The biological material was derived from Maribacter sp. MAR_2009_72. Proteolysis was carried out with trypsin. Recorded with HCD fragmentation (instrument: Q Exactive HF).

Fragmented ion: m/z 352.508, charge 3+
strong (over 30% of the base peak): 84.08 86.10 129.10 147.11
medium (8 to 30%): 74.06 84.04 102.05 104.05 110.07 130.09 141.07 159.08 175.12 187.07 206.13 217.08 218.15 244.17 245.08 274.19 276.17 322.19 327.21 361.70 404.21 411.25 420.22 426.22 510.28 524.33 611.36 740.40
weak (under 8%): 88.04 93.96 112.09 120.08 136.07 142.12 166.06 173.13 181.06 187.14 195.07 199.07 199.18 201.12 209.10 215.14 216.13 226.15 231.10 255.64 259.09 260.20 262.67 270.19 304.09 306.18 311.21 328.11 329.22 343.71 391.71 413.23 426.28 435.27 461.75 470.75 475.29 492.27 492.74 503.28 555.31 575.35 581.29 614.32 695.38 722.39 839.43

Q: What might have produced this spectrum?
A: ADEESLHVR [secure, 99%]

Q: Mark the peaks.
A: {"86.10": "imm L/I", "411.25": "y3", "611.36": "y5", "175.12": "y1", "159.08": "a2", "274.19": "y2", "110.07": "imm H", "102.05": "imm E", "361.70": "y6-H2O++", "206.13": "y3++", "426.22": "y7-H2O++", "740.40": "y6", "524.33": "y4", "84.04": "imm E-H2O", "187.07": "b2", "88.04": "imm D", "306.18": "y5++", "492.74": "y8++", "722.39": "y6-H2O", "262.67": "y4++", "112.09": "imm R-NH3"}

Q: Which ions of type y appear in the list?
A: y1, y2, y3, y4, y5, y6 and y8.

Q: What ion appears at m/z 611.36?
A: mz=611.36; ion=y5; description=the last 5 residues (SLHVR), charge 1+